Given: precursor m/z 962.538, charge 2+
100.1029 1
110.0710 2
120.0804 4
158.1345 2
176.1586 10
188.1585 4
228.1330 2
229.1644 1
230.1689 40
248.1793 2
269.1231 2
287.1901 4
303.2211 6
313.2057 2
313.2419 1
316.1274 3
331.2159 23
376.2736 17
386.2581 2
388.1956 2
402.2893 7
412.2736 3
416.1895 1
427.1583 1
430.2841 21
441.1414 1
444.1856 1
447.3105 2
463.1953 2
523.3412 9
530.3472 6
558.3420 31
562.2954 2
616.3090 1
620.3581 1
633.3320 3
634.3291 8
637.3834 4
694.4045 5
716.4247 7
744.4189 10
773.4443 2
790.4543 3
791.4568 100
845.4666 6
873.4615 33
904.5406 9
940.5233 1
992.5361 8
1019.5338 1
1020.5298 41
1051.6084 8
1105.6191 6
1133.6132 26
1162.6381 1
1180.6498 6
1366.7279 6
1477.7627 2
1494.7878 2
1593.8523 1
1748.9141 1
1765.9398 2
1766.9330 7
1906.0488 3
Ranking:
1) (tmt)-TVQWEFIPGNFK(tmt), probability 99%
Modified residues: a TMT 6/10/11-plex tag on the N-terminus and a TMT 6/10/11-plex tag on K12
Chemical formula: C87[13C]8H140N18[15N]2O22
Calculated monoisotopic mass: 1923.0660 Da
Matched intensity: 86%
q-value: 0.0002
From protein: H(+)-transporting two-sector ATPase (NEMVEDRAFT_v1g246966, A7SRN1)
Protein positions: 129-140
Organism: Nematostella vectensis
Measured neutral mass: 1923.061 Da
Residues whose order the peaks leave open: none
Ion assignments: 376.2736 (y1 +K(tmt)) | 523.3412 (y2 +F) | 637.3834 (y3 +N) | 694.4045 (y4 +G) | 791.4568 (y5 +P) | 904.5406 (y6 +I) | 1051.6084 (y7 +F) | 1180.6498 (y8 +E) | 1366.7279 (y9 +W) | 1494.7878 (y10 +Q) | 1593.8523 (y11 +V) | 331.2159 (b1 +(tmt)-T) | 430.2841 (b2 +V) | 558.3420 (b3 +Q) | 744.4189 (b4 +W) | 873.4615 (b5 +E) | 1020.5298 (b6 +F) | 1133.6132 (b7 +I) | 620.3581 (y3-NH3) | 1162.6381 (y8-H2O) | 1477.7627 (y10-NH3) | 412.2736 (b2-H2O) | 303.2211 (a1) | 402.2893 (a2) | 530.3472 (a3) | 716.4247 (a4) | 845.4666 (a5) | 992.5361 (a6) | 1105.6191 (a7) | 228.1330 (internal-VQ) | 269.1231 (internal-PGN) | 316.1274 (internal-WE) | 416.1895 (internal-PGNF) | 444.1856 (internal-QWE) | 463.1953 (internal-WEF) | 120.0804 (imm(F)) | 230.1689 (cleaved tag)

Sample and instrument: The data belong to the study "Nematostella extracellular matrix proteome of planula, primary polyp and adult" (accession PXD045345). This one is from Nematostella vectensis. Sample conditions: material: decellularized mesoglea (extracellular matrix). Protein cleavage by trypsin. Instrument = Q Exactive.